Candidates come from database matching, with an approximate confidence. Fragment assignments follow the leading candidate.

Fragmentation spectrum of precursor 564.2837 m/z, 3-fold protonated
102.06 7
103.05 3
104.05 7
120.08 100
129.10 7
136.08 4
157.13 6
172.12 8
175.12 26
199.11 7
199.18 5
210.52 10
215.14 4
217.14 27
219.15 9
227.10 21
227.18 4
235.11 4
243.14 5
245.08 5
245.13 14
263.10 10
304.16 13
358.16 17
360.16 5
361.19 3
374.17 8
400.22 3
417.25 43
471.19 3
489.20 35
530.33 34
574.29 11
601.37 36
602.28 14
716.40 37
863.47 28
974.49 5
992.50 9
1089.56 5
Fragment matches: 120.08: imm F, 417.25: y3, 716.40: y6, 601.37: y5, 489.20: b4, 530.33: y4, 863.47: y7, 217.14: a2, 175.12: y1, 227.10: PE internal, 358.16: LED internal, 245.13: b2, 602.28: b5, 304.16: y2, 574.29: a5, 263.10: FD internal, 992.50: y8, 374.17: b3, 199.11: PE-28 internal, 104.05: imm M, 102.06: imm E, 243.14: LE internal, 245.08: ED internal, 199.18: LL-28 internal, 1089.56: y9, 974.49: y8-18, 215.14: LE-28 internal, 227.18: LL internal, 235.11: FD-28 internal, 400.22: y3-17, 471.19: b4-18
Leading candidate: MLEDLPEFDALLER (confidence 99%)
Monoisotopic mass: 1689.8284 Da; Intensity explained: 91%; Bond coverage: 12 of 13; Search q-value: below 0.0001; Protein match: Carboxypeptidase 1 (ypwA, P50848); Position in protein: 434-447; Residues the ladder does not order: M1-L2

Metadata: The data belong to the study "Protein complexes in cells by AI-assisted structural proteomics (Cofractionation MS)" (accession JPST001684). Sample source (organism): Bacillus subtilis subsp. subtilis str. 168. Sample conditions: strain: 168. Protein digestion was performed with trypsin. Tandem mass spectra were obtained on Q Exactive.